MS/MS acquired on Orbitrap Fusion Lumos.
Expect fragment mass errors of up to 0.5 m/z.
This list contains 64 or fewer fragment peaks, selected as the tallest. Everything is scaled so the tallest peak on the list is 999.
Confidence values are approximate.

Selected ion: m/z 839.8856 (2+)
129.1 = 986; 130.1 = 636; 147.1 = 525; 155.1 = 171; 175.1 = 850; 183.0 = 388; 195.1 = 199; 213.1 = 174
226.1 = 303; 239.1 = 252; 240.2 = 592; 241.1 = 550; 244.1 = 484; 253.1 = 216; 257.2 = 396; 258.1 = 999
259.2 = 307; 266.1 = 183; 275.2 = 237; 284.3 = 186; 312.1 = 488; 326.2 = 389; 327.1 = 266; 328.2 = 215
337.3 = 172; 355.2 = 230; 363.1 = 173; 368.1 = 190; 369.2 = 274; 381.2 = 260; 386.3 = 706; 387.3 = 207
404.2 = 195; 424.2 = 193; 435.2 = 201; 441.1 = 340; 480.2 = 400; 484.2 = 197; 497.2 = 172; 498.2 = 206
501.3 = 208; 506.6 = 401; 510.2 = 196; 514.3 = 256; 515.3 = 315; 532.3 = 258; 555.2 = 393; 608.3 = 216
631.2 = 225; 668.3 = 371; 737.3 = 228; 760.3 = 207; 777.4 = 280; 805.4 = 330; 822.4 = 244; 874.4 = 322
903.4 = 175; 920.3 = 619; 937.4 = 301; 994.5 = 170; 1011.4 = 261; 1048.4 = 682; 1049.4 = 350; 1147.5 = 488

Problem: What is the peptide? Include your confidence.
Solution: [Ammonia-loss]-QAEENLHDQVQEQK, probability 99%

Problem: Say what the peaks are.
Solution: 129.1 [y1-H2O], 147.1 [y1], 155.1 [a2], 183.0 [b2], 257.2 [y2-H2O], 275.2 [y2], 312.1 [b3], 404.2 [y3], 424.2 [b4-NH3], 441.1 [b4], 506.6 [y8++], 514.3 [y4-H2O], 532.3 [y4], 555.2 [b5], 668.3 [b6], 777.4 [a7], 805.4 [b7], 874.4 [y7], 903.4 [b8-NH3], 920.3 [b8], 1011.4 [y8], 1048.4 [b9], 1049.4 [b9 isotope], 1147.5 [b10]